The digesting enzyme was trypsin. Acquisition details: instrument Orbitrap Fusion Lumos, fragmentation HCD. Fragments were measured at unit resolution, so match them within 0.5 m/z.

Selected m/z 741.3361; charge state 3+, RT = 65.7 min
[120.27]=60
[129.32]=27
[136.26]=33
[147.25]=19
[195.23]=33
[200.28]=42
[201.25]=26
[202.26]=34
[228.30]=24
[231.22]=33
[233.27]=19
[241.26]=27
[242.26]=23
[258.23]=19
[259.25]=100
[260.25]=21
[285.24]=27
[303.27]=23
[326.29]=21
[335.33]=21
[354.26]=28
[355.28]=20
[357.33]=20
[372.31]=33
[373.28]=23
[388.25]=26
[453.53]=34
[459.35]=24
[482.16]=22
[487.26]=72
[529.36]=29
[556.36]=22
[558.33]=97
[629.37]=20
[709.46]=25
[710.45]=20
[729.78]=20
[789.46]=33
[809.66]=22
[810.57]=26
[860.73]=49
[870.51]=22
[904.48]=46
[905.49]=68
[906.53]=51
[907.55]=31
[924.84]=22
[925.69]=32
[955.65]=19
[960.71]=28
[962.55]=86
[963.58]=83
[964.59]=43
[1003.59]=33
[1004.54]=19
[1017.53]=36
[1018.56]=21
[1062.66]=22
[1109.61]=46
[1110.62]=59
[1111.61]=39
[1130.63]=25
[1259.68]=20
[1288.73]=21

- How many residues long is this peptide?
  Residues: 18.

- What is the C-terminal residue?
  R = arginine.

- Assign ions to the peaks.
  335.33 y2 +C[Carbamidomethyl]R | 529.36 y3 +H[Carbamidomethyl] | 789.46 y5 +FL | 904.48 y6 +D | 1017.53 y7 +L | 1130.63 y8 +L | 1259.68 y9 +E | 729.78 y11^2 +AQ | 487.26 y11^3 | 860.73 y13^2 +TC[Carbamidomethyl] | 924.84 y14^2 +E | 960.71 y15^2 +A | 202.26 b2 +SN | 303.27 b3 +T | 482.16 b9^2 | 285.24 b3-18 | 120.27 imm. F | 1018.56 y7 M+1

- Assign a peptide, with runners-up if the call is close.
  SNTAETC[Carbamidomethyl]AQELLDFLH[Carbamidomethyl]C[Carbamidomethyl]R
Assignment confidence: 90%

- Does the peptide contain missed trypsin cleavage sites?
  None were missed.

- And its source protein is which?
  Ubiquinol-cytochrome C reductase hinge domain-containing protein (A0A913XPC5), residues 82 to 99.

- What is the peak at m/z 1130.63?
  m/z 1130.63 = y8; the last 8 residues (LLDFLHCR), charge 1+.

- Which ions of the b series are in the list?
  b2, b3 and b9.